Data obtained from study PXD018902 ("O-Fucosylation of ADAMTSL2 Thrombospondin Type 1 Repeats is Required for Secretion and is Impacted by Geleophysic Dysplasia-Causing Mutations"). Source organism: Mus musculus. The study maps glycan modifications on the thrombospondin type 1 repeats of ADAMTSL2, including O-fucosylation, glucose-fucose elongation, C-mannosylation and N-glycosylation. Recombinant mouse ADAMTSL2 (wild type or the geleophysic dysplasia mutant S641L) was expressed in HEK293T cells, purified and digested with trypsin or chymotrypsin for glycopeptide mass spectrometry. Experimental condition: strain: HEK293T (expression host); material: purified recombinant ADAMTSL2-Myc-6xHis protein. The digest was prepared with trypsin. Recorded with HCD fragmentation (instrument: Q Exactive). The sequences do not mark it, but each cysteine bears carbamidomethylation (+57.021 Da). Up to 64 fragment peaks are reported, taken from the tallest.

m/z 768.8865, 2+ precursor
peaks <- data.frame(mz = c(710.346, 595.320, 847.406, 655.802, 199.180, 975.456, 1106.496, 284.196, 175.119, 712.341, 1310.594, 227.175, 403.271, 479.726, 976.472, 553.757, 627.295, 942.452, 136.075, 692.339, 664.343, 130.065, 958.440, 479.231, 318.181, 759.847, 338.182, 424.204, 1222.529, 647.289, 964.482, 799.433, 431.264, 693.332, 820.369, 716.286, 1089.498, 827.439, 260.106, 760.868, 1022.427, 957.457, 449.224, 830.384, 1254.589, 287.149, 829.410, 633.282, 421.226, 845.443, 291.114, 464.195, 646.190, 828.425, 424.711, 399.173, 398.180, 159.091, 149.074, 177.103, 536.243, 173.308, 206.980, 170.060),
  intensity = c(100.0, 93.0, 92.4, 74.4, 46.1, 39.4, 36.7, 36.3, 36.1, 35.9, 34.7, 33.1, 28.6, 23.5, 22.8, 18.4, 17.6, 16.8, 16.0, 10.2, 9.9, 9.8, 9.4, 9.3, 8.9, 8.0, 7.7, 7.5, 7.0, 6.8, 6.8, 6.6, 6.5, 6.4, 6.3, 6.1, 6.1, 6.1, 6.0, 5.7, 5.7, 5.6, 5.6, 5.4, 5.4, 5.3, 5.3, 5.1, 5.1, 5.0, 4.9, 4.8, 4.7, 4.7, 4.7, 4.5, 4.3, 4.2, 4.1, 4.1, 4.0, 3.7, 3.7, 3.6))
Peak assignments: 710.35 = y6; 595.32 = y5; 847.41 = y7; 655.80 = y11^2; 199.18 = a2; 975.46 = y8; 1106.50 = y9; 284.20 = b3; 175.12 = y1; 712.34 = y12^2; 1310.59 = y11; 227.18 = b2; 403.27 = a4; 479.73 = y8-NH3^2; 553.76 = y9^2; 627.30 = y10^2; 942.45 = b8; 136.08 = Y immonium; 692.34 = y6-H2O; 958.44 = y8-NH3; 479.23 = y8-H2O^2; 318.18 = int(LGF); 338.18 = y2; 424.20 = y7^2; 647.29 = y11-NH3^2; 431.26 = b4; 260.11 = int(MQ); 957.46 = y8-H2O; 449.22 = int(LGFM); 830.38 = y7-NH3; 464.20 = int(GFMQ)
Likeliest peptide: LLGFMQHN(deam)GSLYR, probability 99%
Theoretical neutral mass: 1535.7555 Da
Precursor error: +1.9 ppm
Share of listed intensity explained: 81%
Cleavages seen: 10 of 12
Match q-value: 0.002
Residues the ladder does not order: G9-L11